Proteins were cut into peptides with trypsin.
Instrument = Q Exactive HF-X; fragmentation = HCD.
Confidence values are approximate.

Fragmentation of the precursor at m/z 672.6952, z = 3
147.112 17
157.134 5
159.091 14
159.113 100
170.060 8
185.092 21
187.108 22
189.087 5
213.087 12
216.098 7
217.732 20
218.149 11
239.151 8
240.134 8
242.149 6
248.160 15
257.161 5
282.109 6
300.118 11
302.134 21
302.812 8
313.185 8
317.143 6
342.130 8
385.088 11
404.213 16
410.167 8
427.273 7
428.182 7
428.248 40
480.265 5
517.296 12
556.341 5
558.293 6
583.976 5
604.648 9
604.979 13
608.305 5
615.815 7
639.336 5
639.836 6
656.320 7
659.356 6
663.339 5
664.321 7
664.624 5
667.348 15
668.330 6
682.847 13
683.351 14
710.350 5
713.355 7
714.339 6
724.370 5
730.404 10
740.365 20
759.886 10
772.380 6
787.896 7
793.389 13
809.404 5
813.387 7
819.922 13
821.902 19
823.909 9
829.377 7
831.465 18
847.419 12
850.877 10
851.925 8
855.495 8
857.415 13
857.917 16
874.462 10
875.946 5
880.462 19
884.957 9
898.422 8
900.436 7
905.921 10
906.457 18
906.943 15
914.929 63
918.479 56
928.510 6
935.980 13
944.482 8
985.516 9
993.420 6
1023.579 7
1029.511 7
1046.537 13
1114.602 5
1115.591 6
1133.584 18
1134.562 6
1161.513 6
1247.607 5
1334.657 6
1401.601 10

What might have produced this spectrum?
KQLQALSSELAQARDETK (very strong)

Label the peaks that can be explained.
ion	m/z
y1+	147.11
b2-H2O+	239.15
b2-NH3+	240.13
y2+	248.16
b2+	257.16
y13++	724.37
y14++	759.89
y15++	823.91
y7+	847.42
b16-H2O++	875.95
y16++	880.46
b16++	884.96
y8-H2O+	900.44
y8+	918.48
y17-NH3++	935.98
y17++	944.48
b9+	985.52
y11+	1247.61
y12+	1334.66
Likely interfering peptide: SVDAYDSYWESRKPPSK/3 at m/z 672.32, with b2+ 187.11, b3+ 302.13, y4+ 428.25, y5+ 556.34, y8+ 928.51, y9+ 1114.60